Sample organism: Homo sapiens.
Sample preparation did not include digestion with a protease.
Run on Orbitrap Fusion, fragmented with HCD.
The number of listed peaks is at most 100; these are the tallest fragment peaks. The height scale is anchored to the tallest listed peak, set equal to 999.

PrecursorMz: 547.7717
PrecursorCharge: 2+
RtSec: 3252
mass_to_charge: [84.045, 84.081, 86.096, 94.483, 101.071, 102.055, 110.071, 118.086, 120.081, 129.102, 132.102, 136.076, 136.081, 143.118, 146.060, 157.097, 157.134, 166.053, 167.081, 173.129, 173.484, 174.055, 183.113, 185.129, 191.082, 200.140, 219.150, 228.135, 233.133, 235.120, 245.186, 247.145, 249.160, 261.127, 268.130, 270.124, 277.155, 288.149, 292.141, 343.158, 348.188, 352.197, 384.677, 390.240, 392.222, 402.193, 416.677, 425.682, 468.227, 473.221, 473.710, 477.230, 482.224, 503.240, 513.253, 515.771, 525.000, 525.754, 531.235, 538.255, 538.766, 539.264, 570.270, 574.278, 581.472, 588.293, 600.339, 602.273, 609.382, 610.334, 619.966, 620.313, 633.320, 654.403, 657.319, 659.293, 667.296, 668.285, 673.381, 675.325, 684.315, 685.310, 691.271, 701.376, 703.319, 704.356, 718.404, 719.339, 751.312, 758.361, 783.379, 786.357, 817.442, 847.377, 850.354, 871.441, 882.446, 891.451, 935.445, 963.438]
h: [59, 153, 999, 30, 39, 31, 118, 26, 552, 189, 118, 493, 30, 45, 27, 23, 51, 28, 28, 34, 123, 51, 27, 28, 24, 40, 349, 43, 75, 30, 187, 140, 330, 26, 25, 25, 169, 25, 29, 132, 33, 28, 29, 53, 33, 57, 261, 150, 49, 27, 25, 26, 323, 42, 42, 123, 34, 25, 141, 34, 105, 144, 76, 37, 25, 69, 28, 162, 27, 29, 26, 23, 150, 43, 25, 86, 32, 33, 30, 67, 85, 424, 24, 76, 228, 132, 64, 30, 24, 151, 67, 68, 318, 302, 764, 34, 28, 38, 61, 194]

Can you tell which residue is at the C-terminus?
L/I, leucine or isoleucine.

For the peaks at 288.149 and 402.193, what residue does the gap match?
Observed difference: 114.044. Matching residue: asparagine (N). Residue mass: 114.043.

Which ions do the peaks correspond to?
L/I immonium	86.096
b7	850.354
b6-H2O	685.310
b8^2	482.224
b7-H2O^2	416.677
b6	703.319
b8	963.438
y2	245.186
b5	602.273
b7^2	425.682
b4	531.235
b6-H2O^2	343.158
p-CH4SO^2	515.771
y1	132.102
p-H2O^2	538.766
internal-M(ox)L-CO	233.133
b7-CH4SO	786.357
a6	675.325
a8	935.445
E-H2O immonium	84.045
b3	402.193
a4	503.240
a5	574.278
y3	392.222
E immonium	102.055
b8-H2O^2	473.221
internal-M(ox)L	261.127
b2	288.149
b8-NH3^2	473.710

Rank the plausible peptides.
{"RMNEATM(ox)LL": "99%"}

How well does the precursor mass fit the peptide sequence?
The m/z calculates to 547.7703, so the error is +2.6 ppm.

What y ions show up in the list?
y1, y2 and y3.

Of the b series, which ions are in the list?
b2, b3, b4, b5, b6, b7 and b8.